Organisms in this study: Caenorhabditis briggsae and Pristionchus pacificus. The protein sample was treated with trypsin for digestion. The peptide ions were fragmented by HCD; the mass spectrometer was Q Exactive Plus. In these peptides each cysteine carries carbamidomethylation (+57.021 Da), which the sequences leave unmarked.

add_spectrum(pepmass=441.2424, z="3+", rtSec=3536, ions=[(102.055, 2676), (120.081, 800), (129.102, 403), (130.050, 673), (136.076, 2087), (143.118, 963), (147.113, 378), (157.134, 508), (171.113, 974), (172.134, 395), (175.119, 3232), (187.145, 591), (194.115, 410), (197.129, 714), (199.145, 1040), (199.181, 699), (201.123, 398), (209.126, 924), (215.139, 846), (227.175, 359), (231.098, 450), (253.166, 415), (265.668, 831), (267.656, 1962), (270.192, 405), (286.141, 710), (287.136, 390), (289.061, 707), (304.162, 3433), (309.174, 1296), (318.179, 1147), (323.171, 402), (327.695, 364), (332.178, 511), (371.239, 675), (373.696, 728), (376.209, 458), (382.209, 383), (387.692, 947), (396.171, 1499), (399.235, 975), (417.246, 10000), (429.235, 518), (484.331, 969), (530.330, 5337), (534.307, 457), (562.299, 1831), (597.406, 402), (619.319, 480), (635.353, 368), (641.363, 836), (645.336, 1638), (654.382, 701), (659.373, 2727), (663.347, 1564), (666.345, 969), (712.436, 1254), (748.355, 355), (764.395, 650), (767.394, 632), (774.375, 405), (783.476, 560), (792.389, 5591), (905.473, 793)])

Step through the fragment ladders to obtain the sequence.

The precursor ion (m/z 441.2424, charge 3+) has a neutral mass of 1320.705 Da.

y series (read from the C-terminus; start 19.018, water plus a proton):
y1 175.119: +156.101 = R
y2 304.162: +129.043 = E
y3 417.246: +113.084 = L/I
y4 530.330: +113.084 = L/I
y5 659.373: +129.043 = E
Gap from the last y ion to MH+: 662.34 = an unresolved gap

Take a proton (1.007) as the start and read the b series from the N-terminus:
b2 270.192: +269.185 = a gap consistent with L/I + R
b3 399.235: +129.043 = E
b4 562.299: +163.064 = Y
b5 663.347: +101.048 = T
b6 792.389: +129.042 = E
b7 905.473: +113.084 = L/I
From the final b ion to the whole peptide (MH+ minus water): 398.23 = an unresolved gap

Partial sequence: (269.185 Da)EYTELLER. L = Leu or Ile.

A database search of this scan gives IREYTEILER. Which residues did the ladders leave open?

- IR: calculated 269.185, observed 269.185
Peptide mass: 1320.704 Da (calculated).

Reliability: 0.99
Assigned peaks: y(1) (175.119); y(2) (304.162); y(3) (417.246); y(3)++ (209.126); y(4) (530.330); y(4)++ (265.668); y(5) (659.373); b(2) (270.192); b(3) (399.235); b(4) (562.299); b(5) (663.347); b(5)++ (332.178); b(6) (792.389); b(7) (905.473); y(2)-NH3 (287.136); y(5)-H2O (641.363); b(2)-NH3 (253.166); b(3)-NH3 (382.209); b(5)-H2O (645.336); b(5)-H2O++ (323.171); b(6)-H2O (774.375); b(6)-H2O++ (387.692); a(3) (371.239); a(4) (534.307); a(5) (635.353); a(6) (764.395); internal IL-CO (199.181); internal IL (227.175); internal TE (231.098); E immonium (102.055); Y immonium (136.076)